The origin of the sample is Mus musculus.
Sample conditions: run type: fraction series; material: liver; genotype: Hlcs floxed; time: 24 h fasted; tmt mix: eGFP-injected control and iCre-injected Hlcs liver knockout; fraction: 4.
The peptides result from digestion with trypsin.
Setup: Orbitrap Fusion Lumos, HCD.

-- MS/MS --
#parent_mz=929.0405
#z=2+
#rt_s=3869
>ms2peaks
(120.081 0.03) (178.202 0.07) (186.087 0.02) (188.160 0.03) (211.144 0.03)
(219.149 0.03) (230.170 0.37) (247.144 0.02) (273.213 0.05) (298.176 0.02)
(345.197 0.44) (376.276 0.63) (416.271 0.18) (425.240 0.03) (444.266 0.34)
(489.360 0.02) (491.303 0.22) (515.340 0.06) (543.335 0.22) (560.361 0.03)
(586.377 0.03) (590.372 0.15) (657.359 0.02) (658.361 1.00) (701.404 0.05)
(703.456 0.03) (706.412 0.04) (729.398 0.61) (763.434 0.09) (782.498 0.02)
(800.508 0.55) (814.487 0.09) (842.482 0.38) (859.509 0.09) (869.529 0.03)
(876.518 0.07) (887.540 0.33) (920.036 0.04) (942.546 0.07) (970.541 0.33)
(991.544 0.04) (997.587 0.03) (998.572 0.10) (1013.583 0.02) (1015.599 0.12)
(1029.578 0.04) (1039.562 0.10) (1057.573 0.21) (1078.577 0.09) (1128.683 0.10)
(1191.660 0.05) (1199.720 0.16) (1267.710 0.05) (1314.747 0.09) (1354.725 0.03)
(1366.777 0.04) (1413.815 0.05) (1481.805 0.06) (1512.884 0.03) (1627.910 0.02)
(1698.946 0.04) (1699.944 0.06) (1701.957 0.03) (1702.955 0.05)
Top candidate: [TMT6plex]-DVVDALQSPLVDK[TMT6plex]
Probability: 0.99
Modifications: a TMT 6/10/11-plex tag on the N-terminus and a TMT 6/10/11-plex tag on K13
Molecular formula: C77[13C]8H143N17[15N]2O26
Error: +0.2 ppm
Intensity explained: 87%
Bonds covered: 12 of 12
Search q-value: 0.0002
Source protein: Acyl-coenzyme A thioesterase 1 (Acot1, O55137)
Measured neutral mass: 1856.066 Da
Peaks accounted for: y1+ 376.276, y2+ 491.303, y3+ 590.372, y4+ 703.456, y5+ 800.508, y6+ 887.540, y7+ 1015.599, y8+ 1128.683, y9+ 1199.720, y10+ 1314.747, y11+ 1413.815, y12+ 1512.884, b1+ 345.197, b2+ 444.266, b3+ 543.335, b4+ 658.361, b5+ 729.398, b6+ 842.482, b7+ 970.541, b8+ 1057.573, b10+ 1267.710, b11+ 1366.777, b12+ 1481.805, y5-H2O+ 782.498, y6-H2O+ 869.529, y7-H2O+ 997.587, y7-NH3+ 998.572, b8-H2O+ 1039.562, a2+ 416.271, a3+ 515.340, a5+ 701.404, a6+ 814.487, a7+ 942.546, a8+ 1029.578, precursor-H2O++ 920.036, internal PL 211.144, internal SPL 298.176, internal PLVD 425.240, intact tag 230.170